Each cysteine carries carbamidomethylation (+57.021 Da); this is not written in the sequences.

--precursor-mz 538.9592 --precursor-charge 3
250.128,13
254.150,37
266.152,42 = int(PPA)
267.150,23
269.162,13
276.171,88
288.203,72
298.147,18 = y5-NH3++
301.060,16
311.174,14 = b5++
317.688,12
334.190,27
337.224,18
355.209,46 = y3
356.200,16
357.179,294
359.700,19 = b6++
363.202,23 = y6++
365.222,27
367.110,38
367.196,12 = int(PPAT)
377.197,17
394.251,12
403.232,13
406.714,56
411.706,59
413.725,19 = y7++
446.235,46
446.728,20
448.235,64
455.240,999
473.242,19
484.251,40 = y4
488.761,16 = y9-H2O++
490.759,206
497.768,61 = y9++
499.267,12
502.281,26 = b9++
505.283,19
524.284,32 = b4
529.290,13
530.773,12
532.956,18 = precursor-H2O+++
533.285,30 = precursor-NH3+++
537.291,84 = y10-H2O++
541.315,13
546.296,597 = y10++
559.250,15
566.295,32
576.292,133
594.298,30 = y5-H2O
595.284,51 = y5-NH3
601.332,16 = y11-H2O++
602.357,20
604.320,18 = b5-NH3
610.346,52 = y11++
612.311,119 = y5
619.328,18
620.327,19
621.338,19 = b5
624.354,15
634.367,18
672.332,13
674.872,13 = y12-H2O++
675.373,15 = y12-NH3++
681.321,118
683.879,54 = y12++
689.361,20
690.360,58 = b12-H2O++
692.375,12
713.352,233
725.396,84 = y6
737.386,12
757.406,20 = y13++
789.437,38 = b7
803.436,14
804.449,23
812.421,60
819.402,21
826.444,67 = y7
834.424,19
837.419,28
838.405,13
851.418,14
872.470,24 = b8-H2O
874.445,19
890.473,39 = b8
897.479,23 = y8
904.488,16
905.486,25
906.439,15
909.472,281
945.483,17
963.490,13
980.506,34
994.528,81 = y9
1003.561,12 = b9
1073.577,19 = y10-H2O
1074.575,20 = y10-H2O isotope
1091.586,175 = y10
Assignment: TFFKPPATLQEHAK (99%)
PTMs: none
Molecular formula: C76H115N19O20
Error: -0.5 ppm
Share of listed intensity explained: 38%
Bonds covered: 11 of 13
From protein: Chorismate synthase (aroC, Q1D6K7)
Species: Myxococcus xanthus

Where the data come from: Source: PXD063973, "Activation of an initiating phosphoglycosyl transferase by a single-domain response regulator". Source species: Myxococcus xanthus DK 1622. Sample details: strain: DK1622 background; material: cells. Cleavage enzyme: trypsin. Spectra were recorded on Orbitrap Exploris 480 using HCD fragmentation.